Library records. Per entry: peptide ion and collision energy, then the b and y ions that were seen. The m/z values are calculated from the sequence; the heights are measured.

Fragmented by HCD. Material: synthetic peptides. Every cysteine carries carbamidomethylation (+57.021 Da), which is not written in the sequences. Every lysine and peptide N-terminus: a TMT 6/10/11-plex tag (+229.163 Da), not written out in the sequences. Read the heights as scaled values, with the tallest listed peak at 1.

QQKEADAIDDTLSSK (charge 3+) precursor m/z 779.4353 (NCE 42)
BEGIN PEAKS
358.229 = 0.310 "b1"
376.276 = 0.300 "y1"
422.276 = 0.080 "b3^2"
463.308 = 0.260 "y2"
486.287 = 0.140 "b2"
486.798 = 0.170 "b4^2"
522.316 = 0.070 "b5^2"
550.340 = 0.400 "y3"
579.830 = 1.000 "b6^2"
615.348 = 0.200 "b7^2"
663.424 = 0.110 "y4"
671.890 = 0.040 "b8^2"
729.404 = 0.100 "b9^2"
764.472 = 0.130 "y5"
786.917 = 0.150 "b10^2"
837.441 = 0.030 "b11^2"
843.545 = 0.020 "b3"
879.498 = 0.070 "y6"
972.588 = 0.020 "b4"
994.525 = 0.060 "y7"
1043.625 = 0.010 "b5"
1107.609 = 0.020 "y8"
1158.652 = 0.060 "b6"
1178.647 = 0.030 "y9"
1229.689 = 0.020 "b7"
END PEAKS

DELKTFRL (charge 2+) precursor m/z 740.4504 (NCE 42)
BEGIN PEAKS
288.203 = 0.100 "y2"
345.197 = 1.000 "b1"
435.271 = 0.180 "y3"
447.292 = 0.110 "y5^2"
472.794 = 0.140 "b4^2"
474.240 = 0.800 "b2"
503.834 = 0.130 "y6^2"
523.318 = 0.130 "b5^2"
536.319 = 0.190 "y4"
568.355 = 0.350 "y7^2"
587.324 = 0.410 "b3"
596.853 = 0.160 "b6^2"
674.903 = 0.320 "b7^2"
893.577 = 0.210 "y5"
944.582 = 0.120 "b4"
1006.661 = 0.200 "y6"
1135.704 = 0.360 "y7"
END PEAKS

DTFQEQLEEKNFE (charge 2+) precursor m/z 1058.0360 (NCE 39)
BEGIN PEAKS
148.060 = 0.010 "y1"
295.129 = 0.030 "y2"
345.197 = 1.000 "b1"
446.245 = 0.430 "b2"
593.313 = 0.280 "b3"
721.372 = 0.320 "b4"
766.430 = 0.200 "y4"
850.414 = 0.280 "b5"
853.954 = 0.060 "b10^2"
895.472 = 0.150 "y5"
910.975 = 0.090 "b11^2"
978.473 = 0.270 "b6"
984.509 = 0.010 "b12^2"
1024.515 = 0.110 "y6"
1091.557 = 0.100 "b7"
1137.599 = 0.070 "y7"
1220.600 = 0.100 "b8"
1265.657 = 0.030 "y8"
1349.642 = 0.060 "b9"
1394.700 = 0.030 "y9"
1522.759 = 0.020 "y10"
1669.827 = 0.010 "y11"
END PEAKS

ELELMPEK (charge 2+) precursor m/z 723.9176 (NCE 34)
BEGIN PEAKS
359.213 = 0.360 "b1"
376.276 = 0.290 "y1"
472.297 = 0.190 "b2"
505.318 = 0.050 "y2"
601.339 = 0.570 "b3"
602.371 = 1.000 "y3"
714.424 = 0.630 "b4"
733.412 = 0.360 "y4"
845.464 = 0.650 "b5"
846.496 = 0.250 "y5"
975.538 = 0.170 "y6"
1071.559 = 0.090 "b7"
1088.622 = 0.190 "y7"
END PEAKS

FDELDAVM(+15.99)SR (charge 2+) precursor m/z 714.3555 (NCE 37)
BEGIN PEAKS
175.119 = 0.180 "y1"
262.151 = 0.080 "y2"
377.239 = 0.120 "b1"
492.266 = 0.360 "b2"
579.292 = 0.130 "y5"
621.308 = 0.240 "b3"
694.319 = 0.010 "y6"
734.392 = 0.140 "b4"
807.403 = 0.020 "y7"
849.419 = 1.000 "b5"
920.456 = 0.570 "b6"
936.445 = 0.040 "y8"
1019.525 = 0.260 "b7"
1051.472 = 0.020 "y9"
1166.560 = 0.020 "b8"
1253.592 = 0.020 "b9"
END PEAKS

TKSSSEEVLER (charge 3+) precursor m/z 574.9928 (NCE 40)
BEGIN PEAKS
175.119 = 0.560 "y1"
304.162 = 0.030 "y2"
331.218 = 0.050 "b1"
344.742 = 0.040 "b2^2"
388.258 = 0.050 "b3^2"
417.246 = 0.040 "y3"
431.774 = 0.060 "b4^2"
475.290 = 0.070 "b5^2"
516.314 = 0.120 "y4"
539.811 = 0.250 "b6^2"
604.332 = 1.000 "b7^2"
645.357 = 0.090 "y5"
653.866 = 0.380 "b8^2"
696.880 = 0.080 "y10^2"
710.408 = 0.100 "b9^2"
774.399 = 0.090 "y6"
774.930 = 0.120 "b10^2"
861.431 = 0.050 "y7"
948.463 = 0.030 "y8"
1035.495 = 0.050 "y9"
1207.657 = 0.020 "b7"
END PEAKS

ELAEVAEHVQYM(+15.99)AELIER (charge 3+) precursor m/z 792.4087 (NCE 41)
BEGIN PEAKS
175.119 = 0.320 "y1"
304.162 = 0.050 "y2"
359.213 = 0.210 "b1"
417.246 = 0.040 "y3"
472.297 = 0.210 "b2"
530.330 = 0.160 "y4"
543.334 = 0.290 "b3"
554.795 = 0.380 "b8^2"
604.330 = 0.080 "b9^2"
659.372 = 0.060 "y5"
668.359 = 0.110 "b10^2"
672.377 = 1.000 "b4"
730.409 = 0.140 "y6"
749.891 = 0.040 "b11^2"
771.445 = 0.610 "b5"
823.408 = 0.020 "b12^2"
842.482 = 0.600 "b6"
877.445 = 0.020 "y7"
971.525 = 0.870 "b7"
1040.508 = 0.020 "y8"
1108.584 = 0.020 "b8"
1168.567 = 0.040 "y9"
1267.635 = 0.010 "y10"
END PEAKS

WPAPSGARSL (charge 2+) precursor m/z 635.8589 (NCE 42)
BEGIN PEAKS
132.102 = 0.030 "y1"
219.134 = 0.060 "y2"
344.193 = 0.040 "y7^2"
375.235 = 0.030 "y3"
416.250 = 0.680 "b1"
446.272 = 0.020 "y4"
503.294 = 0.060 "y5"
513.302 = 0.060 "b2"
526.796 = 0.060 "b8^2"
570.312 = 0.020 "b9^2"
584.339 = 0.300 "b3"
590.326 = 0.060 "y6"
687.378 = 0.210 "y7"
758.416 = 0.100 "y8"
768.424 = 0.040 "b5"
825.446 = 0.080 "b6"
855.468 = 1.000 "y9"
896.483 = 0.030 "b7"
END PEAKS